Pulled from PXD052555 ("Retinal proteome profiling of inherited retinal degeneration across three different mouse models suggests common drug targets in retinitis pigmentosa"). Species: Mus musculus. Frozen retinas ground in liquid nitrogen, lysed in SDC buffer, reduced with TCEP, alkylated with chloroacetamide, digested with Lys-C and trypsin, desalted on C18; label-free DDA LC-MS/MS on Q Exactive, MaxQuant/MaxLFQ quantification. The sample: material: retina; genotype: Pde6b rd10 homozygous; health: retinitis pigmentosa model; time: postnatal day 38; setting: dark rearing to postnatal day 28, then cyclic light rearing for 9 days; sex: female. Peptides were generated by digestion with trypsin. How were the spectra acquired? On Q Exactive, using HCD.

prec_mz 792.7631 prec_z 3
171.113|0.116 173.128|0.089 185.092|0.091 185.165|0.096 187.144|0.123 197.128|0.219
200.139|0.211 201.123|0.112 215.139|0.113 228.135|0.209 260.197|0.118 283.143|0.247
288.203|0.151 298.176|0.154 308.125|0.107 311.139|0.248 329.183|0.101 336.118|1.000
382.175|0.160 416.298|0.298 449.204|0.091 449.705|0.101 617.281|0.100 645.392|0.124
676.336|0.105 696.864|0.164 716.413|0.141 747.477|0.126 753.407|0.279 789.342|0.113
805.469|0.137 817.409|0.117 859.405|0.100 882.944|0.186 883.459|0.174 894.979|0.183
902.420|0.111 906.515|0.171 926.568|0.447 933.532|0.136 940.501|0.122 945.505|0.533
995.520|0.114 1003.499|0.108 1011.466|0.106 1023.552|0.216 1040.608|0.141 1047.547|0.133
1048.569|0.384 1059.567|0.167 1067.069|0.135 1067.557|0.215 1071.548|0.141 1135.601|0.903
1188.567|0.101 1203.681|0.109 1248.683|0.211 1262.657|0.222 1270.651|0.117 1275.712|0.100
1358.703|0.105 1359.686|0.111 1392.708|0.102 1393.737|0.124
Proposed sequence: LGITNLC(cam)VIGGDGSLTGANLFRK
Est. probability: 0.90
Molecular formula: C103H174N30O32S
Theoretical neutral mass: 2375.2631 Da
Explained intensity: 9%
Bond coverage: 6 of 22
From protein: ATP-dependent 6-phosphofructokinase, platelet type (Pfkp, Q9WUA3)
Taxon: Mus musculus
Stretches of unproven order: L1-G2, I3-V8, G10-G13, S14-L15, G17-K23
Matched peaks: 753.41 = y(15)^2, 906.52 = y(8), 696.86 = y(14)^2, 805.47 = y(7), 1270.65 = b(13), 171.11 = b(2), 1392.71 = y(14)